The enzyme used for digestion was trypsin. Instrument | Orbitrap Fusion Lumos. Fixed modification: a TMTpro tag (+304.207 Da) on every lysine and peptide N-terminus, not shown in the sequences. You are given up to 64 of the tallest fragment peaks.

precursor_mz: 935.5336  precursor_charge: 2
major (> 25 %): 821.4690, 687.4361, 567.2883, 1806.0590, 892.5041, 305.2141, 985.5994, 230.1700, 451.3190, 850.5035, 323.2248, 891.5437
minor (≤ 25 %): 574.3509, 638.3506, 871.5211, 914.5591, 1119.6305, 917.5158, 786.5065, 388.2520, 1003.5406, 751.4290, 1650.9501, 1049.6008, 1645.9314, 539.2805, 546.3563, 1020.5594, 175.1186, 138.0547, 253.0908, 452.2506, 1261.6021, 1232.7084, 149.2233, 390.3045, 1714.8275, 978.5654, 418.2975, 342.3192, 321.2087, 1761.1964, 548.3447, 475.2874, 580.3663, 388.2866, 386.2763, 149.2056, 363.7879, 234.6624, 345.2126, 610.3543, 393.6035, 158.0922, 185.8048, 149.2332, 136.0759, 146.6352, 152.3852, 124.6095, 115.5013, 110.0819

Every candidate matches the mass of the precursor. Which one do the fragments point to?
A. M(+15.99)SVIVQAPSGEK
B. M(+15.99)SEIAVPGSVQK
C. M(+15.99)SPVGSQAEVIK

Option A. Matched b and y ions stand at 14 for A, 3 for B and 3 for C.

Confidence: 0.99
Interpreted peaks:
305.21 whole tag
451.32 y1
452.25 b1
539.28 b2
574.35 b3-CH4SO
580.37 y2
610.35 a3
638.35 b3
687.44 b4-CH4SO
751.43 b4
786.51 b5-CH4SO
821.47 y5
850.50 b5
892.50 y6
914.56 b6-CH4SO
978.57 b6
985.60 b7-CH4SO
1003.54 y7-NH3
1020.56 y7
1049.60 b7
1119.63 y8
1232.71 y9